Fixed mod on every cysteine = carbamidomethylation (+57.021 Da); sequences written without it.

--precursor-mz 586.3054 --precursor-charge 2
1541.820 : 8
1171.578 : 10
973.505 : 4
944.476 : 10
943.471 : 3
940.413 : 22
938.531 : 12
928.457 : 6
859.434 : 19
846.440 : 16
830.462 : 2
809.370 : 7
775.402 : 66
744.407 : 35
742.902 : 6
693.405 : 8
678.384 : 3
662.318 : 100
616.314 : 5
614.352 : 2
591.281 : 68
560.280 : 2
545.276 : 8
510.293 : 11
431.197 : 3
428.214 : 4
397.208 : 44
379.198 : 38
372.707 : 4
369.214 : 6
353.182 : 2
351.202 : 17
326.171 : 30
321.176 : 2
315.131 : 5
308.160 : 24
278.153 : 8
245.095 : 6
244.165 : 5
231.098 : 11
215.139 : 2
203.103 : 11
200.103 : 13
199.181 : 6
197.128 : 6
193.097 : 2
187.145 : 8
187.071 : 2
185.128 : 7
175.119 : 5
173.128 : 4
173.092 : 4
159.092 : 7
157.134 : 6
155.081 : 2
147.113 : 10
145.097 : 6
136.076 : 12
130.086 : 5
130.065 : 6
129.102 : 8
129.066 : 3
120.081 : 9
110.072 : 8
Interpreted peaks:
y1: 147.113
y4: 510.293
y6: 744.407
y6(2+): 372.707
b3: 315.131
b4: 428.214
b5: 591.281
b6: 662.318
y1-H2O: 129.102
y1-NH3: 130.086
immonium Y: 136.076
Candidate peptides: {"GQELYASLYK": 0.55, "another sequence or form": 0.45}
Measured neutral mass: 1170.596 Da

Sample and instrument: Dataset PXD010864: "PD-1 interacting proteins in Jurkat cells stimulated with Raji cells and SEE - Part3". Species of origin: Homo sapiens. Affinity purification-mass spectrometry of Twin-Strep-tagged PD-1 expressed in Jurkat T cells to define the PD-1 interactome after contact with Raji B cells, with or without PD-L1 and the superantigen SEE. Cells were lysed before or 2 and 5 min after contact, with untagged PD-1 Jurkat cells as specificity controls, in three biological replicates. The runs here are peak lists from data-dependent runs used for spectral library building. Experimental condition: strain: Jurkat T cells with Raji B cells; material: cell lysate; extract: Strep-Tactin affinity purification of PD-1 complexes. The protease here was trypsin. The data come from Orbitrap Fusion Lumos. Fragment m/z values are singly charged equivalents where a charge could be assigned, and as recorded otherwise.